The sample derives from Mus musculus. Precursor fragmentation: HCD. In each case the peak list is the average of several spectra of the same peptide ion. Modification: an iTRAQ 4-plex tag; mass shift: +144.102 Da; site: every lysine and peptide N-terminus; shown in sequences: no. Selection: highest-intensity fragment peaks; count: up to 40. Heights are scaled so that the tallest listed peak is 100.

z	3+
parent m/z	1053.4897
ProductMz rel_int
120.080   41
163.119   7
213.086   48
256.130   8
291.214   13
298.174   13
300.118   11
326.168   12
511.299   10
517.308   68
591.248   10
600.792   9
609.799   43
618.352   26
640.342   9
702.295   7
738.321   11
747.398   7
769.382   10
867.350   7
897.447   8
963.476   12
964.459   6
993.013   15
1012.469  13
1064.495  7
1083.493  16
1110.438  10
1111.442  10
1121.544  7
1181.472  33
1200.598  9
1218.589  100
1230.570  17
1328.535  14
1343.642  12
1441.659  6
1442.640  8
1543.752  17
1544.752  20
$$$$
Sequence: S[+79.9663]PSLEEGADAFISSPDIPGTSEETPEK
Match confidence: 0.70
Could also be: SPS[+79.9663]LEEGADAFISSPDIPGTSEETPEK 0.30
Same sequence; the site is what is uncertain.
Taxon: Mus musculus
Fragment annotation, assuming the first: 120.080 imm(F); 213.086 internal PD; 256.130 internal PGT; 291.214 y1+; 298.174 internal PSL; 300.118 internal SPD; 326.168 internal PDI; 511.299 b4-H3PO4+; 517.308 y3+; 591.248 b4-H2O+; 600.792 y10-H2O++; 609.799 y10++; 618.352 y4+; 640.342 b5-H3PO4+; 738.321 b5+; 747.398 y5+; 769.382 b6-H3PO4+; 867.350 b6+; 897.447 b8-H3PO4+; 963.476 y7+; 1012.469 b9-H3PO4+; 1064.495 y8+; 1083.493 b10-H3PO4+; 1110.438 b9+; 1111.442 b9+ isotope; 1121.544 y9+; 1181.472 b10+; 1200.598 y10-H2O+; 1218.589 y10+; 1230.570 b11-H3PO4+; 1328.535 b11+; 1343.642 b12-H3PO4+; 1441.659 b12+; 1442.640 b12+ isotope; 1543.752 y13+; 1544.752 y13+ isotope